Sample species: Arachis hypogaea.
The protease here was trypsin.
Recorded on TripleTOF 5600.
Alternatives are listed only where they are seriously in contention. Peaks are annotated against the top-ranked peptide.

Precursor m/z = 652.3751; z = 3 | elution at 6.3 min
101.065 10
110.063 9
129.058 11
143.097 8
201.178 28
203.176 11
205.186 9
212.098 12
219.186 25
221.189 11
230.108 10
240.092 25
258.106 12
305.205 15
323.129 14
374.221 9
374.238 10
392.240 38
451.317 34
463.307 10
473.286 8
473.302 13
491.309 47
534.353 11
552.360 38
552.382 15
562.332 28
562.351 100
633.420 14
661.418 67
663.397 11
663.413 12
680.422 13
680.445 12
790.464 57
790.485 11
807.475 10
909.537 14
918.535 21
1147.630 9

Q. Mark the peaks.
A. b3 = 562.351, b4 = 661.418, b5 = 790.464, b2 = 491.309, y2 = 552.360, b1 = 392.240, y1 = 451.317, b6 = 918.535, y5 = 909.537, a4 = 633.420, b2-H2O = 473.302, y3 = 680.422, internal EQ = 258.106, a3 = 534.353, y3-NH3 = 663.397, b8 = 1147.630

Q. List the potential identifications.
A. (+304.21)-SVAVEQQTQQTK(+304.21)
Confidence: 99%
Not ruled out: nothing close

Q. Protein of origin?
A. Porphobilinogen deaminase, chloroplastic (Ahy_A05g024754, A0A445D6W1), residues 59 to 70 (not unique: other genes encoding it, 1).